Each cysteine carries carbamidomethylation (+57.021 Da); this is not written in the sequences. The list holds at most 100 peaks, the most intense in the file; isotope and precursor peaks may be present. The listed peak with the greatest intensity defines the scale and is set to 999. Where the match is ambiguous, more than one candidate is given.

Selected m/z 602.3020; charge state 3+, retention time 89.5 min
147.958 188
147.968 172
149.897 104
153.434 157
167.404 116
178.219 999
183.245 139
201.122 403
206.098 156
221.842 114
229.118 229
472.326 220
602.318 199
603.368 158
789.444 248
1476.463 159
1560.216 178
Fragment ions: 201.122: a2, 229.118: b2, 472.326: y4, 789.444: y6
Candidate peptides:
#1 DLAEESEK[GG]WMAIIR: weak, 60%
Neutral mass: 1803.884 Da

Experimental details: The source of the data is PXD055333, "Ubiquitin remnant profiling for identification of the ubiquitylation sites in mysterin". Sample origin: Homo sapiens. Conditions of this sample: strain: HEK293T; material: cells; genotype: mysterin ATPase mutant (K2426A/K2775A) overexpression; extract: K-ε-GG ubiquitin remnant peptide enrichment. Protease for the digest: trypsin. Run on Orbitrap Fusion Lumos, fragmented with HCD.